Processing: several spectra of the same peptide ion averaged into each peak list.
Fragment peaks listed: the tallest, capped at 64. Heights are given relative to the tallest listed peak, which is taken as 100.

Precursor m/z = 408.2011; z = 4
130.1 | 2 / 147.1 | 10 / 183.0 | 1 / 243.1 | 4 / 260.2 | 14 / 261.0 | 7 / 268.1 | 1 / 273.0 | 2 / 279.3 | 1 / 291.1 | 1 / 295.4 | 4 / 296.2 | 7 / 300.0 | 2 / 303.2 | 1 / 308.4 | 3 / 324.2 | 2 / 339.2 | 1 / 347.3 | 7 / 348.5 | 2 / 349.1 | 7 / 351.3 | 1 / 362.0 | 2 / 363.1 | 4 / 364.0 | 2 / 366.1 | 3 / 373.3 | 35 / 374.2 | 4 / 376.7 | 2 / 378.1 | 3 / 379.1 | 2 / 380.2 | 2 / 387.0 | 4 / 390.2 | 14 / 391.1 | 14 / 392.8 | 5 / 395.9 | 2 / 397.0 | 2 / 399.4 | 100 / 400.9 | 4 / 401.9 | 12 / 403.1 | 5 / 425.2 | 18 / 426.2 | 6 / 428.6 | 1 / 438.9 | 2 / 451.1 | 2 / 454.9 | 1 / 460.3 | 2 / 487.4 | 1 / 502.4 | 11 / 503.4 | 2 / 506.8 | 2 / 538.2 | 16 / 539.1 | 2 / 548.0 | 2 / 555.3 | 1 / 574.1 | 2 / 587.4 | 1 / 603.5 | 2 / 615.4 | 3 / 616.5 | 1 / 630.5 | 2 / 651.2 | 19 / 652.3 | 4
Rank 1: GDLNHQGGASTSGTSLK (confident)
Mods: none; Theoretical neutral mass: 1628.7754 Da; Explained intensity: 14%; Cleavages seen: 3 of 16; Residues whose order the peaks leave open: G1-G8, A9-S15
What each peak is:
130.1 | 2 (y1-NH3) / 147.1 | 10 (y1) / 183.0 | 1 (?) / 243.1 | 4 (?) / 260.2 | 14 (y2) / 261.0 | 7 (?) / 268.1 | 1 (?) / 273.0 | 2 (?) / 279.3 | 1 (?) / 291.1 | 1 (?) / 295.4 | 4 (?) / 296.2 | 7 (?) / 300.0 | 2 (?) / 303.2 | 1 (?) / 308.4 | 3 (?) / 324.2 | 2 (?) / 339.2 | 1 (?) / 347.3 | 7 (?) / 348.5 | 2 (?) / 349.1 | 7 (?) / 351.3 | 1 (?) / 362.0 | 2 (?) / 363.1 | 4 (?) / 364.0 | 2 (?) / 366.1 | 3 (?) / 373.3 | 35 (?) / 374.2 | 4 (?) / 376.7 | 2 (?) / 378.1 | 3 (?) / 379.1 | 2 (?) / 380.2 | 2 (?) / 387.0 | 4 (?) / 390.2 | 14 (b8^2) / 391.1 | 14 (?) / 392.8 | 5 (?) / 395.9 | 2 (?) / 397.0 | 2 (?) / 399.4 | 100 (?) / 400.9 | 4 (?) / 401.9 | 12 (?) / 403.1 | 5 (?) / 425.2 | 18 (?) / 426.2 | 6 (?) / 428.6 | 1 (?) / 438.9 | 2 (?) / 451.1 | 2 (?) / 454.9 | 1 (?) / 460.3 | 2 (?) / 487.4 | 1 (?) / 502.4 | 11 (?) / 503.4 | 2 (?) / 506.8 | 2 (?) / 538.2 | 16 (y12-H2O^2) / 539.1 | 2 (?) / 548.0 | 2 (?) / 555.3 | 1 (?) / 574.1 | 2 (?) / 587.4 | 1 (?) / 603.5 | 2 (?) / 615.4 | 3 (?) / 616.5 | 1 (?) / 630.5 | 2 (?) / 651.2 | 19 (?) / 652.3 | 4 (?)

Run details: The sample derives from Rattus norvegicus. Fragmentation was carried out by CID. Fragment m/z values are accurate only to about 0.5.